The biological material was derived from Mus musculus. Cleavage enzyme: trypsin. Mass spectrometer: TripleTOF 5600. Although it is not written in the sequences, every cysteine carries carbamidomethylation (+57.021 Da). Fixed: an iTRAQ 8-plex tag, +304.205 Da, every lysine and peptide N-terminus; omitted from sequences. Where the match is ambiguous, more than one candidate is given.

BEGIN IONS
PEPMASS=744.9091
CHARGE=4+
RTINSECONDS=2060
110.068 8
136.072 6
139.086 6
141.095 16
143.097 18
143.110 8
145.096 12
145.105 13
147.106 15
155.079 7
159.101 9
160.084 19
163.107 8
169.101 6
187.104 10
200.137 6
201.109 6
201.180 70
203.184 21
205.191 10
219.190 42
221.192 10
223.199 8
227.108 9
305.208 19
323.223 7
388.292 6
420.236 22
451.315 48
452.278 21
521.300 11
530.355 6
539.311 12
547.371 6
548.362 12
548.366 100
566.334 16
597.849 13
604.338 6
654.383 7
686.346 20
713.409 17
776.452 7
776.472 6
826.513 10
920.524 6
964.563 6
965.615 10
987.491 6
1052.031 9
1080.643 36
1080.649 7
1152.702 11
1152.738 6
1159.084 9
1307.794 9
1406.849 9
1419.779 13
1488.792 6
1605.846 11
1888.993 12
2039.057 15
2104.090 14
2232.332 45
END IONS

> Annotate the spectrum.
m/z 451.315: y1 +K
m/z 548.366: y2 +P
m/z 452.278: b1 +F
m/z 539.311: b2 +S
m/z 686.346: b3 +M[Oxidation]
m/z 987.491: b6 +PGF
m/z 1419.779: b7 +K
m/z 1605.846: b9 +GE
m/z 1052.031: b14++
m/z 530.355: y2-H2O
m/z 521.300: b2-H2O
m/z 2039.057: b14-CH4SO
m/z 305.208: intact tag

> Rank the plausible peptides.
FSM[Oxidation]PGFKGEGPEVDVNLPK (confidence 99%)

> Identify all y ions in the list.
y1 and y2.

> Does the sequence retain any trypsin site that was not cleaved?
1 (after K7).